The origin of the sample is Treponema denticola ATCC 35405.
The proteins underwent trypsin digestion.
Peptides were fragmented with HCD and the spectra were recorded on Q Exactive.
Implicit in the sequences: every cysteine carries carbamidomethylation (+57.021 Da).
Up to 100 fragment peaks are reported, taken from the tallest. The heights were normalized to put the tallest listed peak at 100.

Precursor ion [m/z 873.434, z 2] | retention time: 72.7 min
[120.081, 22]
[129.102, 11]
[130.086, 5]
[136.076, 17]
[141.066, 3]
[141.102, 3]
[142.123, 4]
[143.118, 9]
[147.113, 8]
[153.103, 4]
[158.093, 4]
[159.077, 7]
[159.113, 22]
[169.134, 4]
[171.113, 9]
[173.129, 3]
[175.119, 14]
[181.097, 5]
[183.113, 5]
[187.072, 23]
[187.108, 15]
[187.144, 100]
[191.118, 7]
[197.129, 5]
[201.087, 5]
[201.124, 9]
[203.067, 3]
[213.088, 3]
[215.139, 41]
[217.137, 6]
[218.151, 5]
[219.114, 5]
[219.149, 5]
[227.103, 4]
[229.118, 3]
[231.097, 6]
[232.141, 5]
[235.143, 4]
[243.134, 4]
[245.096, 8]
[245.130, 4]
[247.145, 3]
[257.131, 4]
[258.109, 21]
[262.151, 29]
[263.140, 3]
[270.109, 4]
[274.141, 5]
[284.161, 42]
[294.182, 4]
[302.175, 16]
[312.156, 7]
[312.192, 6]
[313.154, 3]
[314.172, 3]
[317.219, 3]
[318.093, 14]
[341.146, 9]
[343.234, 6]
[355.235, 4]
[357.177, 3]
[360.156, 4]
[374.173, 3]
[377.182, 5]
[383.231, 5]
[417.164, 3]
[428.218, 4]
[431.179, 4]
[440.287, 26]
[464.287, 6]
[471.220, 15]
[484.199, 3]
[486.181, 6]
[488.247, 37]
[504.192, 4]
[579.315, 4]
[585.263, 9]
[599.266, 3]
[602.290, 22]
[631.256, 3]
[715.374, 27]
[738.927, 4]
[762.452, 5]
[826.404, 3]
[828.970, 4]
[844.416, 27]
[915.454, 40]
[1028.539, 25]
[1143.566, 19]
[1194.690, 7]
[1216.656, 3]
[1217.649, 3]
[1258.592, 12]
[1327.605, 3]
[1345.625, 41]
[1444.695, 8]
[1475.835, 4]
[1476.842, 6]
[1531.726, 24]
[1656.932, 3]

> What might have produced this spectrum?
1. TISVSDDLAELNPESR: near certain

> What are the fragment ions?
m/z 175.119: y1
m/z 262.151: y2
m/z 488.247: y4
m/z 602.290: y5
m/z 715.374: y6
m/z 844.416: y7
m/z 915.454: y8
m/z 1028.539: y9
m/z 1143.566: y10
m/z 1345.625: y12
m/z 1444.695: y13
m/z 1531.726: y14
m/z 215.139: b2
m/z 302.175: b3
m/z 158.093: y1-NH3
m/z 471.220: y4-NH3
m/z 585.263: y5-NH3
m/z 826.404: y7-H2O
m/z 1327.605: y12-H2O
m/z 197.129: b2-H2O
m/z 284.161: b3-H2O
m/z 383.231: b4-H2O
m/z 187.144: a2
m/z 159.113: int(SV-CO)
m/z 173.129: int(IS-CO)
m/z 183.113: int(IS-H2O)
m/z 187.108: int(SV)
m/z 201.087: int(AE)
m/z 201.124: int(IS)
m/z 203.067: int(SD)
m/z 227.103: int(PE)
m/z 229.118: int(DL)
m/z 243.134: int(EL)
m/z 274.141: int(SVS)
m/z 314.172: int(LAE)
m/z 318.093: int(SDD)
m/z 341.146: int(NPE)
m/z 357.177: int(ELN)
m/z 417.164: int(VSDD)
m/z 428.218: int(AELN)
m/z 431.179: int(SDDL)

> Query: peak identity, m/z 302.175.
The peak at m/z 302.175 belongs to b3, i.e. the first 3 residues (TIS), charge 1+.

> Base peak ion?
Ion: a2. m/z: 187.144. Corresponds to the first 2 residues (TI), charge 1+, minus CO.

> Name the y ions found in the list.
y1, y2, y4, y5, y6, y7, y8, y9, y10, y12, y13 and y14.

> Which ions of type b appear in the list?
b2 and b3.